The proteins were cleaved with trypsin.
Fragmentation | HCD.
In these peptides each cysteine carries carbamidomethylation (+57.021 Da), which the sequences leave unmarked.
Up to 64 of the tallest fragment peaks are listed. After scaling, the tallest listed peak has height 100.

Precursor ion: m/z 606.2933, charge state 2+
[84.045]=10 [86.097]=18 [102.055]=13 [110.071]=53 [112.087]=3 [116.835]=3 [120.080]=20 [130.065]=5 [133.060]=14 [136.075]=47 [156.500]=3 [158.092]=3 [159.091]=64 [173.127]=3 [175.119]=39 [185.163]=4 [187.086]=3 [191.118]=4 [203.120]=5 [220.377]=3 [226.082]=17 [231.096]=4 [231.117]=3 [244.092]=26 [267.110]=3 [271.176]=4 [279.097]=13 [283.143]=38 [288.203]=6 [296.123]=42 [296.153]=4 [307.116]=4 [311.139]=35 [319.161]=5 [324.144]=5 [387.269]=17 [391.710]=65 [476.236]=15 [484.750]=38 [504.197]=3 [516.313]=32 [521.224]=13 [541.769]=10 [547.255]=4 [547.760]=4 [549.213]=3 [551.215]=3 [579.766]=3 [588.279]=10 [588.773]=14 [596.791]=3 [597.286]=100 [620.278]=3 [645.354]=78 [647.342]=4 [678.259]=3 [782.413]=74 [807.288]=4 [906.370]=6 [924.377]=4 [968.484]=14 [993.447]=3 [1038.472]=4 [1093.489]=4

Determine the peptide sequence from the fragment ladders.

Neutral mass 1210.572 Da (precursor m/z 606.2933, 2+).

y series (read from the C-terminus; start 19.018, water plus a proton):
y1 175.119: +156.101 = R
y2 288.203: +113.084 = L/I
y3 387.269: +99.066 = V
y4 516.313: +129.044 = E
y5 645.354: +129.041 = E
y6 782.413: +137.059 = H
y7 968.484: +186.071 = W
Mass difference, last y ion to MH+: 243.10 = maybe D + Q, or E + N, or G + W; order not shown

b series (read from the N-terminus; start 1.007, a proton):
b2 244.092: +243.085 = maybe D + Q, or E + N, or G + W; order not shown
b 924.377: +680.285 = unidentified residues
From: last b ion; to: whole peptide (MH+ - H2O); difference: 269.19 = maybe L/I + R; order not shown

Sequence with mass gaps: (243.085 Da)WHEEVLR. Leu and Ile weigh the same, so both are written L.

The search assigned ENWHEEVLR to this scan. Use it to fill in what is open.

- EN: calculated 243.086, observed 243.085
Whole peptide: calculated 1210.573 Da, measured 1210.572.

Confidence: 0.99
Matched peaks: 84.045: imm E-H2O; 86.097: imm L/I; 102.055: a1; 110.071: imm H; 112.087: imm R-NH3; 158.092: y1-NH3; 159.091: imm W; 175.119: y1; 226.082: b2-H2O; 244.092: b2; 267.110: int. HE; 271.176: y2-NH3; 288.203: y2; 324.144: int. WH; 387.269: y3; 391.710: y6++; 476.236: y7-NH3++; 484.750: y7++; 516.313: y4; 541.769: y8++; 549.213: b4-H2O; 597.286: prec-H2O++; 645.354: y5; 678.259: b5-H2O; 782.413: y6; 906.370: b7-H2O; 924.377: b7; 968.484: y7